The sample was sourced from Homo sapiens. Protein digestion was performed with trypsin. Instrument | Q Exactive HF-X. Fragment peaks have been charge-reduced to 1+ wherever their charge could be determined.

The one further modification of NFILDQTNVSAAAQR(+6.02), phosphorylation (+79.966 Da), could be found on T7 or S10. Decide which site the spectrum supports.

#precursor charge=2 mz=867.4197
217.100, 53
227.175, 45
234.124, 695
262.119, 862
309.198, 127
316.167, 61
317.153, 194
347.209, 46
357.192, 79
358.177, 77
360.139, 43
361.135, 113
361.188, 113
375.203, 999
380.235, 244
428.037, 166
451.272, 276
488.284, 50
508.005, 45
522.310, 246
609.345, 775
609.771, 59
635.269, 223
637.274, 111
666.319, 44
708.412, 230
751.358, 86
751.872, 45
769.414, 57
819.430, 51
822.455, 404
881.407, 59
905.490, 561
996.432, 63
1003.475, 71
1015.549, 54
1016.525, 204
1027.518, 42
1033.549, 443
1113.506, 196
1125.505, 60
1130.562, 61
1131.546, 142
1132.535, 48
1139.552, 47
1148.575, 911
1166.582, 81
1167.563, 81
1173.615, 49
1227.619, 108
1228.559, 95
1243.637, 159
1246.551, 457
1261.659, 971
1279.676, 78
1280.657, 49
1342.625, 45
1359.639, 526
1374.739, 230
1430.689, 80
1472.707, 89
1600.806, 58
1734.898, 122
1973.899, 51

The modification must be on T7, not on S10, to fit y6 at 609.345, y7 at 708.412 and y8 at 822.455. The modified site is T7, giving NFILDQT(+79.97)NVSAAAQR(+6.02).

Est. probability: 0.99
Labelled peaks: 309.198 (y2) | 380.235 (y3) | 451.272 (y4) | 522.310 (y5) | 609.345 (y6) | 708.412 (y7) | 822.455 (y8) | 1003.475 (y9) | 1246.551 (y11) | 1359.639 (y12) | 1472.707 (y13) | 262.119 (b2) | 375.203 (b3) | 488.284 (b4) | 1125.505 (b9) | 905.490 (y9-H3PO4) | 1033.549 (y10-H3PO4) | 1113.506 (y10-H2O) | 1148.575 (y11-H3PO4) | 1261.659 (y12-H3PO4) | 1342.625 (y12-NH3) | 1374.739 (y13-H3PO4) | 357.192 (b3-H2O) | 358.177 (b3-NH3) | 1027.518 (b9-H3PO4) | 234.124 (a2) | 347.209 (a3) | 227.175 (internal-IL)